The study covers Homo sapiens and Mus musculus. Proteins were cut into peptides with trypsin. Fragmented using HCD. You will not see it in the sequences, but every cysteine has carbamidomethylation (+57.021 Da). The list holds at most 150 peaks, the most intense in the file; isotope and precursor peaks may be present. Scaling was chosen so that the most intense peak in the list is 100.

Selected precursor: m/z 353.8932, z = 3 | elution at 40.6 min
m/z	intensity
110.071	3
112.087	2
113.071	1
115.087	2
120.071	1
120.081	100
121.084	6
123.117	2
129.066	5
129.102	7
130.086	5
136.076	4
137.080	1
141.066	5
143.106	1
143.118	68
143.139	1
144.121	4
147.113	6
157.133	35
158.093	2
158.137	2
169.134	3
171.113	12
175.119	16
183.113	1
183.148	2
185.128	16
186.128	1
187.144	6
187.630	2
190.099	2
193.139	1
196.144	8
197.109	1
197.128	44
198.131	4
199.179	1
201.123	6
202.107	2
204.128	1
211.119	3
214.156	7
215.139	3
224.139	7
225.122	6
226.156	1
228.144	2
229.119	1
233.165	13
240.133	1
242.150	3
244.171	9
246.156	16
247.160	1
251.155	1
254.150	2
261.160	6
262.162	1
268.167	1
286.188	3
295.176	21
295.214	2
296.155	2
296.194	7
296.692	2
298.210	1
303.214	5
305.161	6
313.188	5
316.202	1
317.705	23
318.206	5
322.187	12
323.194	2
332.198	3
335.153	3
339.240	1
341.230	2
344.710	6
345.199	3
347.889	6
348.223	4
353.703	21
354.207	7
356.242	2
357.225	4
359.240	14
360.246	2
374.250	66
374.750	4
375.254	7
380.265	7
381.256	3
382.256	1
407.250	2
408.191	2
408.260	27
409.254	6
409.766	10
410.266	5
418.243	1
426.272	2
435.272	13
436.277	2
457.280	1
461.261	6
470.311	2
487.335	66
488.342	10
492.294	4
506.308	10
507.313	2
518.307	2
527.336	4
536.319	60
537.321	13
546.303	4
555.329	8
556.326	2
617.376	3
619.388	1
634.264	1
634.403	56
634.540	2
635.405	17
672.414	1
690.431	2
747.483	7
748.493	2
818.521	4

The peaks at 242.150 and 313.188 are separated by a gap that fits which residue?
Here the gap is 71.038, a match for alanine (A) with its residue mass of 71.037.

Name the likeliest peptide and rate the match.
QLALFLARK
ID confidence: 0.99

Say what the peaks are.
immonium R-NH3 (112.087), immonium F (120.081), immonium F isotope (121.084), y1-H2O (129.102), y1-NH3 (130.086), y1 (147.113), internal LA-CO (157.133), internal LA-CO isotope (158.137), internal LA (185.128), y3 2+ (187.630), a2 (214.156), b2-H2O (224.139), b2-NH3 (225.122), internal AR (228.144), internal LF-CO (233.165), b2 (242.150), y4 2+ (244.171), internal LF (261.160), internal LF isotope (262.162), y2-NH3 (286.188), b3-H2O (295.176), internal LAL (298.210), y2 (303.214), b3 (313.188), y5 2+ (317.705), y5 2+ isotope (318.206), internal ALF (332.198), internal LAR (341.230), p-H2O 3+ (347.889), p-H2O 3+ isotope (348.223), y3-H2O (356.242), y3-NH3 (357.225), y3 (374.250), y3 isotope (375.254), b4-H2O (408.260), y7 2+ (409.766), y7 2+ isotope (410.266), b4 (426.272), b8 2+ (457.280), y4-NH3 (470.311), y4 (487.335), y4 isotope (488.342), b5-H2O (555.329), y5-NH3 (617.376), y5 (634.403), y5 isotope (635.405), y6 (747.483), y6 isotope (748.493), y7 (818.521)

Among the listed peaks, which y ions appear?
y1, y2, y3, y4, y5, y6 and y7.

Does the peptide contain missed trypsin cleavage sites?
1 (after R8).

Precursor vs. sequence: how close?
The calculated m/z is 353.8940, so the error is -2.1 ppm.

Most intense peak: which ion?
m/z 120.081 corresponds to immonium F, i.e. the immonium ion of phenylalanine.